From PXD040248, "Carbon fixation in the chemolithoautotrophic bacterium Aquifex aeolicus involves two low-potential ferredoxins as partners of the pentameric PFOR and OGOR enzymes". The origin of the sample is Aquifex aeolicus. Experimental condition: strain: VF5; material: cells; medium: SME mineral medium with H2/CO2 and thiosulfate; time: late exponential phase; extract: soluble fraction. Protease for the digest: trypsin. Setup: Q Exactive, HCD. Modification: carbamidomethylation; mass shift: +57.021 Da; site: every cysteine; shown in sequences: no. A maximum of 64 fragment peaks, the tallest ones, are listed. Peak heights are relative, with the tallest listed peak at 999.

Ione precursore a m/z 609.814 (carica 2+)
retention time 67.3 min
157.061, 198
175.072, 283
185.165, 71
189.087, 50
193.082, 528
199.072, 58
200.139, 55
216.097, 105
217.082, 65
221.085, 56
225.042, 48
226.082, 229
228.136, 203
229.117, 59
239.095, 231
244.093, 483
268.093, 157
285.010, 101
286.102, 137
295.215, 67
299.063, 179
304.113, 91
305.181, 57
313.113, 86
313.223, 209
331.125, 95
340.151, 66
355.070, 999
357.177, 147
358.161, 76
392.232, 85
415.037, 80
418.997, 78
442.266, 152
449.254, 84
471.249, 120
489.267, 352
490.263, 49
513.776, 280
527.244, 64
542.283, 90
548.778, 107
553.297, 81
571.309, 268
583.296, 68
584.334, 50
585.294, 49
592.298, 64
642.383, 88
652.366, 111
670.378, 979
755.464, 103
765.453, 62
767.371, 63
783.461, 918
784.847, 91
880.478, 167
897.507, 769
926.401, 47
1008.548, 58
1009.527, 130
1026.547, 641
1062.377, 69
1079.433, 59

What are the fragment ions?
193.082: y2 +SS; 200.139: b2 +KA; 313.223: b3 +I; 442.266: b4 +E; 571.309: b5 +E; 670.378: b6 +V; 783.461: b7 +L; 392.232: b7 2+; 897.507: b8 +N; 449.254: b8 2+; 1026.547: b9 +E; 513.776: b9 2+; 175.072: y2-H2O; 304.113: y3-H2O; 295.215: b3-H2O; 553.297: b5-H2O; 652.366: b6-H2O; 765.453: b7-H2O; 880.478: b8-NH3; 1009.527: b9-NH3; 548.778: b10-NH3 2+; 642.383: a6; 755.464: a7; 189.087: int. ES-CO; 199.072: int. ES-H2O; 216.097: int. NE-CO; 217.082: int. ES; 226.082: int. NE-H2O; 228.136: int. LN; 229.117: int. EV; 244.093: int. NE; 313.113: int. NES-H2O; 331.125: int. NES; 340.151: int. EEV-H2O; 357.177: int. LNE; 358.161: int. EEV

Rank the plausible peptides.
KAIEEVLNESS [confident]

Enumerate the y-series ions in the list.
y2.

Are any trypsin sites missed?
Count: 1. Location: after K1.